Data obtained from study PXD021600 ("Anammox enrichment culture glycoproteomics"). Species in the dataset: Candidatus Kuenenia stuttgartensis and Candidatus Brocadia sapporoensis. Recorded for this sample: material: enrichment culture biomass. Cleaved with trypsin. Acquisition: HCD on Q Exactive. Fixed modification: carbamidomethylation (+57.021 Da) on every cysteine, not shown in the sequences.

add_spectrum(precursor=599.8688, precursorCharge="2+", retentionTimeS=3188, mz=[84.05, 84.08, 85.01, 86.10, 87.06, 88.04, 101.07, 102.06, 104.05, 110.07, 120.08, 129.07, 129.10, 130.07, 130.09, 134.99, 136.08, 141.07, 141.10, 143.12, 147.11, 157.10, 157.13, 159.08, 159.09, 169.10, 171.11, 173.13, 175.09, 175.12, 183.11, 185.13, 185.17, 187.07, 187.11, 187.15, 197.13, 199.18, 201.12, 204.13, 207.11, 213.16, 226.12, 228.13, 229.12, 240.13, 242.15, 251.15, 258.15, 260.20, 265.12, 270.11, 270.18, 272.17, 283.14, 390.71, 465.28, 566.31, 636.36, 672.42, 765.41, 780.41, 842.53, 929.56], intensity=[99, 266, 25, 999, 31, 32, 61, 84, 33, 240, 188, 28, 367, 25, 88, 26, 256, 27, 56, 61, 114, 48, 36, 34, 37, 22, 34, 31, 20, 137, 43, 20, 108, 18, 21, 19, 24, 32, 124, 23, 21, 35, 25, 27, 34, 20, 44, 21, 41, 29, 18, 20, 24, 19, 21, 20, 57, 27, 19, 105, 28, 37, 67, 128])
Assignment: VGISGIANALKR [0.90]
PTMs: none
Theoretical neutral mass: 1197.7194 Da
Precursor mass error: +3.1 ppm
Matched intensity: 56%
Bond coverage: 5 of 11
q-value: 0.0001
Measured neutral mass: 1197.723 Da
Identified fragments:
84.08: imm(K-NH3)
86.10: imm(L/I)
87.06: imm(N)
129.10: a2
143.12: int. GI-CO
157.10: b2
157.13: int. IA-CO
171.11: int. GI
173.13: int. IS-CO
175.12: y1
183.11: int. IS-H2O
185.13: int. IA
201.12: int. IS
240.13: int. GIS-H2O
242.15: int. GIA
258.15: int. GIS
270.18: b3
465.28: y9^2+
672.42: y6
842.53: y8
929.56: y9